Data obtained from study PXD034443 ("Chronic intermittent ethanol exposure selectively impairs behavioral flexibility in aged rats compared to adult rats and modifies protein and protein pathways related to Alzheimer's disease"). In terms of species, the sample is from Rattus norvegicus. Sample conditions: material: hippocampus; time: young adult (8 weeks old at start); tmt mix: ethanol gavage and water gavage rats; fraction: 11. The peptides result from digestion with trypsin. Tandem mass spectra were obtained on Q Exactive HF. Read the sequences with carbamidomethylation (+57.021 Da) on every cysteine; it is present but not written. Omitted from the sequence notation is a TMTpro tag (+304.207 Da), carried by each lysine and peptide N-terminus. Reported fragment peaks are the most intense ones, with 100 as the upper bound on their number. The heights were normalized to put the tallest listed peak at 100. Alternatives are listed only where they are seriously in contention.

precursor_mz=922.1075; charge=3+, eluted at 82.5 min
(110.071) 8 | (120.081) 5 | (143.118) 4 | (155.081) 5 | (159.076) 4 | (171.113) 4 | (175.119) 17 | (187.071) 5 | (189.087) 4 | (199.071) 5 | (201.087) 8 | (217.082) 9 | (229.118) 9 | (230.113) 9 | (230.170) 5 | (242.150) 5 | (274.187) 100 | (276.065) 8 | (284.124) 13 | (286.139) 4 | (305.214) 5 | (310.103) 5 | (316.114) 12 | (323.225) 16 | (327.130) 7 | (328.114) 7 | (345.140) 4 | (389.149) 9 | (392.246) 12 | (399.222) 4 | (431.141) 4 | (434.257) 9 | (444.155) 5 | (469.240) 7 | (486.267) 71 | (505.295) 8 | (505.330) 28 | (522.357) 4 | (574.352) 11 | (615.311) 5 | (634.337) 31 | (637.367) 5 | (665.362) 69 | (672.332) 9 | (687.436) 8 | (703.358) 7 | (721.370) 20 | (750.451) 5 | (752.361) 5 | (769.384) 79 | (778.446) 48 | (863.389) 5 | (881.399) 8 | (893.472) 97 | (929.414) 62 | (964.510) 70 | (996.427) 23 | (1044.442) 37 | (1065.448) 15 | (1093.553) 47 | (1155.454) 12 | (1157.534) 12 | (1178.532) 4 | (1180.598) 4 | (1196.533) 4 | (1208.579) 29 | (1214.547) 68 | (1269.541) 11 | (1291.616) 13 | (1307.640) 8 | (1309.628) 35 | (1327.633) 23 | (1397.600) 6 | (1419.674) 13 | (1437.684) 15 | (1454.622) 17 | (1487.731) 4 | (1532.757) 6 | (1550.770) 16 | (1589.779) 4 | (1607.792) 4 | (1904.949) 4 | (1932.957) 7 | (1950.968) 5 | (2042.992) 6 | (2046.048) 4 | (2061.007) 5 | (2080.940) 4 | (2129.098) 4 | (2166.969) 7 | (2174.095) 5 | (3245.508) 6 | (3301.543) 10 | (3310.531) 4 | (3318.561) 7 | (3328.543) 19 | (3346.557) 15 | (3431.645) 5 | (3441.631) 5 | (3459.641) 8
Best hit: SLCLDAEDTQLGLDCPGEPDVR (0.99)
PTMs: only the fixed ones
Chemical formula: C108[13C]7H187N29[15N]2O43S2
Intensity explained: 75%
Backbone bonds with an ion: 20 of 21
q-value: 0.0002
Protein: Pleckstrin and Sec7 domain containing 2 (Psd2, A0ABK0L6K1)
Residues: 174-195
Species: Rattus norvegicus
Order not shown by the fragments: P19-D20
Assignments: 143.12 (int. LG-28); 155.08 (int. PG); 159.08 (int. DA-28); 171.11 (int. LG); 175.12 (y1); 187.07 (int. DA); 189.09 (int. DT-28); 199.07 (int. DT-18); 201.09 (int. AE); 217.08 (int. DT); 229.12 (int. LD); 230.11 (int. TQ); 242.15 (int. QL); 274.19 (y2); 276.07 (int. DC); 284.12 (int. PGE); 286.14 (int. GLD); 305.21 (whole tag); 316.11 (int. DAE); 327.13 (int. DTQ-18); 345.14 (int. DTQ); 389.15 (int. CLD); 392.25 (b1); 399.22 (int. LGLD); 431.14 (int. DAED); 444.16 (int. CPGE); 469.24 (y4-17); 486.27 (y4); 505.33 (b2); 615.31 (y5); 637.37 (a3); 665.36 (b3); 672.33 (y6); 750.45 (a4); 752.36 (y7-17); 769.38 (y7); 778.45 (b4); 893.47 (b5); 929.41 (y8); 964.51 (b6); 1044.44 (y9); 1093.55 (b7); 1157.53 (y10); 1178.53 (y21-17^2); 1196.53 (y11-18); 1208.58 (b8); 1214.55 (y11); 1291.62 (b9-18); 1309.63 (b9); 1327.63 (y12); 1419.67 (b10-18); 1437.68 (b10); 1532.76 (b11-18); 1550.77 (b11); 1589.78 (b12-18); 1607.79 (b12)